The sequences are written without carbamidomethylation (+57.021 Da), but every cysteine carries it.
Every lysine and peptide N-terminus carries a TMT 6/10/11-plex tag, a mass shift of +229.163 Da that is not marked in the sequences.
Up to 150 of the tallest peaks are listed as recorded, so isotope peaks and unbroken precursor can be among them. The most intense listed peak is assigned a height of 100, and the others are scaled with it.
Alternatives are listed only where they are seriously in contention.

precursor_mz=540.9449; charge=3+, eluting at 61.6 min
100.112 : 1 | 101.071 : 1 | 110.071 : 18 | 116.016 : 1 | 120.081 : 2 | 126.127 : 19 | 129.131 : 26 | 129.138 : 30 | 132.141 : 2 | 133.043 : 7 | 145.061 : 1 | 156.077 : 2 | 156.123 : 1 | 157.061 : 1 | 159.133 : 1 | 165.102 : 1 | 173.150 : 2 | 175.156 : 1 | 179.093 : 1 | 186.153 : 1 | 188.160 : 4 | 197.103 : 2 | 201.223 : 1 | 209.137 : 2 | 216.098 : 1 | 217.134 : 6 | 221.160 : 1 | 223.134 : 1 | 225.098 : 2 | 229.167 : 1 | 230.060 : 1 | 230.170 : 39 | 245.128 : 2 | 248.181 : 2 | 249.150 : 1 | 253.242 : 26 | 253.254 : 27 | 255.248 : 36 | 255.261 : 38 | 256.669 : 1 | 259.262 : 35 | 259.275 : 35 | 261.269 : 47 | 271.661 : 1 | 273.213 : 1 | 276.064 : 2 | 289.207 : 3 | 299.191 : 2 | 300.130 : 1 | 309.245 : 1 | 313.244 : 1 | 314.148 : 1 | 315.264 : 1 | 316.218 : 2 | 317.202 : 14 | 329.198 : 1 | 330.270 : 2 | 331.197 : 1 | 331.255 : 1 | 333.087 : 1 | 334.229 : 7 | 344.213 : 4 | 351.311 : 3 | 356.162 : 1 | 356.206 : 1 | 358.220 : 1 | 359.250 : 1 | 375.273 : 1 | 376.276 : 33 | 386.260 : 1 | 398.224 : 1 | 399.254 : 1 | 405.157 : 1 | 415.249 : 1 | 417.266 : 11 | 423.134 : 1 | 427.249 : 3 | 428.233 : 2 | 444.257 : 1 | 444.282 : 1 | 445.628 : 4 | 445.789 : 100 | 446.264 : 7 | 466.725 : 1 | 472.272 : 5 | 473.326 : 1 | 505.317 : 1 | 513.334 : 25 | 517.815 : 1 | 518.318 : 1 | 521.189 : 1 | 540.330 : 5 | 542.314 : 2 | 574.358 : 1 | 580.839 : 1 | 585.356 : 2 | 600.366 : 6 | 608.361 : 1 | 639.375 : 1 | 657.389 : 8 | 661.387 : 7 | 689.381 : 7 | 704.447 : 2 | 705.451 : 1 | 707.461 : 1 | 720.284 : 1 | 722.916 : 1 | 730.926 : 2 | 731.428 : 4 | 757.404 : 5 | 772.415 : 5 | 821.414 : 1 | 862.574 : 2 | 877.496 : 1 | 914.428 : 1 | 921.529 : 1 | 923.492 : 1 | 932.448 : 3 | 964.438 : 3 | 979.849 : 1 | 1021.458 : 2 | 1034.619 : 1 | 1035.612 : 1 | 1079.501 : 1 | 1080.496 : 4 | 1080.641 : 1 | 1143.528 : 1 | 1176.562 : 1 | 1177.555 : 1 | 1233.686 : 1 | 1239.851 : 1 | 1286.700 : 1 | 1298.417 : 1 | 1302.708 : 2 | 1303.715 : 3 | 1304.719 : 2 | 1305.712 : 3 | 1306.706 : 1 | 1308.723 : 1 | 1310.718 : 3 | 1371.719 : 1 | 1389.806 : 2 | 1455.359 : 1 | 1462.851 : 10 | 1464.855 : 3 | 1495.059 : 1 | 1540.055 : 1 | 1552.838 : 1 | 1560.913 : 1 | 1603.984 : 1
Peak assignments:
  376.276 y(1)
  513.334 y(2)
  600.366 y(3)
  657.389 y(4)
  329.198 y(4)++
  772.415 y(5)
  932.448 y(6)
  466.725 y(6)++
  1176.562 y(8)
  317.202 b(1)
  689.381 b(4)
  964.438 b(6)
  1021.458 b(7)
  359.250 y(1)-NH3
  639.375 y(4)-H2O
  914.428 y(6)-H2O
  427.249 b(2)-H2O
  428.233 b(2)-NH3
  289.207 a(1)
  417.266 a(2)
  661.387 a(4)
  333.087 internal-CDG
  405.157 internal-PFC
  423.134 internal-FCD
  101.071 Q immonium
  110.071 H immonium
  120.081 F immonium
  133.043 C(cam) immonium
  230.170 whole tag
  126.127 reporter ion
  129.131 reporter ion
  129.138 reporter ion
Sequences that fit:
1. SQPFCDGSHK (confident, 99%)
Molecular formula: C64[13C]8H111N17[15N]2O21S; Calculated monoisotopic mass: 1619.8132 Da; Observed mass: 1619.813 Da; Order not fixed by the main ion series: P3-F4
Apparently also in the isolation window: NQIGDKEK/3 at m/z 540.33, with b(2) 472.272, y(2) 505.317, b(3) 585.356, b(5) 757.404, y(3) 862.574, y(5) 1034.619

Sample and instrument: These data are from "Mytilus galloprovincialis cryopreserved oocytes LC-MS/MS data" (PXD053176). Source species: Mytilus galloprovincialis. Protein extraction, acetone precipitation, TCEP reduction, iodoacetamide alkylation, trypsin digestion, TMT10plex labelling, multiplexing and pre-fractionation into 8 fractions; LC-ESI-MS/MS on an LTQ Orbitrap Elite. The peptides come from proteins digested with trypsin. Recorded on LTQ Orbitrap Elite.